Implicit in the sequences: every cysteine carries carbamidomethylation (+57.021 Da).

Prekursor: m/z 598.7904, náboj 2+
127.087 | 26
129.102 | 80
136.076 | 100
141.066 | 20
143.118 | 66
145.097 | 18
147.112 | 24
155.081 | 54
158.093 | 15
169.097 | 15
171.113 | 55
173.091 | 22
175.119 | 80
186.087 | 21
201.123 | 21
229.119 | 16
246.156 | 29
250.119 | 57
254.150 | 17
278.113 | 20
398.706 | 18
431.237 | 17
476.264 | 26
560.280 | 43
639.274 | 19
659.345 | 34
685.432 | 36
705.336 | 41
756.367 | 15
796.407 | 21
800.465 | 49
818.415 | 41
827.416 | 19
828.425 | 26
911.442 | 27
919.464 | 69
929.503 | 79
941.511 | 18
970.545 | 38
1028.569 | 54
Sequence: NYTINDVMAR (very high, 99%)
Precursor error: +0.6 ppm
Matched intensity: 33%
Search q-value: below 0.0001
Source protein: Leucine--tRNA ligase (leuS, Q1LJ30)
Taxon: Cupriavidus metallidurans
Order taken from the database: N1-Y2, N5-D6, V7-M8
Peaks accounted for:
y1 175.119
y2 246.156
y4 476.264
y6 705.336
y7 818.415
y8 919.464
b2 278.113
y1-NH3 158.093
a2 250.119
immonium Y 136.076

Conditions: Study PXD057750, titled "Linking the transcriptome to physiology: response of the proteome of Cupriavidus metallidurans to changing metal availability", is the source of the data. The sample material stems from Cupriavidus metallidurans CH34. Sample conditions: medium: Tris-buffered mineral salt medium with sodium gluconate. Proteolysis was carried out with trypsin. Data were collected with HCD fragmentation on Orbitrap Exploris 480.